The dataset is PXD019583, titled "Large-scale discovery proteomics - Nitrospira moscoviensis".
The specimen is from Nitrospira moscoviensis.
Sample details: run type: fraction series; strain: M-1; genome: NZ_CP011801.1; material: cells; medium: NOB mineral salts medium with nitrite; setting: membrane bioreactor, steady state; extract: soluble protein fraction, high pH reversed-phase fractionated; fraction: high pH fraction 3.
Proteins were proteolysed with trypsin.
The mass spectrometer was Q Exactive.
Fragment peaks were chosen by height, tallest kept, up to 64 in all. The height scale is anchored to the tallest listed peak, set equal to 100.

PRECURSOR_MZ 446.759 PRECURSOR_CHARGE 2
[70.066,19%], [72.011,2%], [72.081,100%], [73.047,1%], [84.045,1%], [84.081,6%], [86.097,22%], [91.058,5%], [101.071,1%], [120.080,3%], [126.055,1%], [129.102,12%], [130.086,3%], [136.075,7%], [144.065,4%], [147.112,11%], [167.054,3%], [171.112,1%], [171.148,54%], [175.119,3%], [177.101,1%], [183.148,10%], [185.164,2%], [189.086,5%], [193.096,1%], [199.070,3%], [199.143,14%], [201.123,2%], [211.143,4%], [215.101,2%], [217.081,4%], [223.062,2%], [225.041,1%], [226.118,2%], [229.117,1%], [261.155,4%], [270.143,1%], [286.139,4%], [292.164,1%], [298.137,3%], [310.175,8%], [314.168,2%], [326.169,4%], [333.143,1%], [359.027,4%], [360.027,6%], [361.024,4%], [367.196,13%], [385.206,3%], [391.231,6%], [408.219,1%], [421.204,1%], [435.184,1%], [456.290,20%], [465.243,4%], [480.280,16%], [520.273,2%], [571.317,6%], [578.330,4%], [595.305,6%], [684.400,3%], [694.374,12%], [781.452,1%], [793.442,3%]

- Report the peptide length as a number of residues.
  The peptide is 8 residues long.

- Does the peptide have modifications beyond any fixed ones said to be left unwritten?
  No modifications to list.

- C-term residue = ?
  Lysine, i.e. K.

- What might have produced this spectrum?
    VVVDIGYK - 99%

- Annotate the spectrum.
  [(147.112, "y1"), (310.175, "y2"), (367.196, "y3"), (480.280, "y4"), (595.305, "y5"), (694.374, "y6"), (793.442, "y7"), (199.143, "b2"), (129.102, "y1-H2O"), (130.086, "y1-NH3"), (292.164, "y2-H2O"), (171.148, "a2"), (171.112, "int IG"), (201.123, "int DI-CO"), (215.101, "int VD"), (229.117, "int DI"), (286.139, "int DIG"), (314.168, "int VVD"), (385.206, "int VDIG"), (72.081, "Imm-V"), (84.081, "Imm-K-NH3"), (86.097, "Imm-L/I"), (136.075, "Imm-Y")]

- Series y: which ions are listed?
  y1, y2, y3, y4, y5, y6 and y7.

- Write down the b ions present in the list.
  b2.

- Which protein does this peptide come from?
  Small ribosomal subunit protein bS1 (rpsA, A0A0K2G782), residues 46 to 53.